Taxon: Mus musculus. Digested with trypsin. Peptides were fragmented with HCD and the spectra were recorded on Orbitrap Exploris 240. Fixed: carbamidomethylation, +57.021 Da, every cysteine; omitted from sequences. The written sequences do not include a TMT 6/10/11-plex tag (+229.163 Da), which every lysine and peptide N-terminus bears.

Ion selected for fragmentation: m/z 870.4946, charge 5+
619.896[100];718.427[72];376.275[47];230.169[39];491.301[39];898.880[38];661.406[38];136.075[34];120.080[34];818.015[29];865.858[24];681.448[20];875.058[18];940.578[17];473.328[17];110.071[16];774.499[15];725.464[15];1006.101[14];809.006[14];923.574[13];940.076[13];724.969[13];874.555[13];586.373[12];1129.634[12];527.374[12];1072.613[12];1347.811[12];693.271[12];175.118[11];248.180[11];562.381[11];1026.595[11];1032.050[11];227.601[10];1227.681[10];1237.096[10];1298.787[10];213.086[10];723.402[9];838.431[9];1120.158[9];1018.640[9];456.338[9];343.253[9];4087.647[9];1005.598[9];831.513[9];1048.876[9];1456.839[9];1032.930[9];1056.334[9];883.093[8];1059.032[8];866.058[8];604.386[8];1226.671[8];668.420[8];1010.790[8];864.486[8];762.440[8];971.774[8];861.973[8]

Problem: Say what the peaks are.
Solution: Imm-Y at 136.08; internal DP at 213.09; intact tag at 230.17; b1 at 343.25; y1 at 376.28; b2 at 456.34; y2 at 491.30; b6++ at 562.38; y3-H2O at 586.37; y3 at 604.39; b7++ at 619.90; y4 at 661.41; b8++ at 668.42; internal PDSTYE at 693.27; y5 at 718.43; b9++ at 724.97; b9++ iso1 at 725.46; b10++ at 774.50; b11-H2O++ at 809.01; b11++ at 818.02; y6 at 831.51; b17+++ at 865.86; b12++ at 874.56; b12++ iso1 at 875.06; b18+++ at 898.88; b13++ at 940.08; b13++ iso1 at 940.58; b14++ at 1005.60; b14++ iso1 at 1006.10; b24+++ at 1129.63; b18++ at 1347.81

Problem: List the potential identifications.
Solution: ILPNKVDPLVSLMMVEKVPDSTYEMIGGLDK
Confidence in the match: 99%

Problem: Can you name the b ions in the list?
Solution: b1, b2, b6, b7, b8, b9, b10, b11, b12, b13, b14, b17, b18 and b24.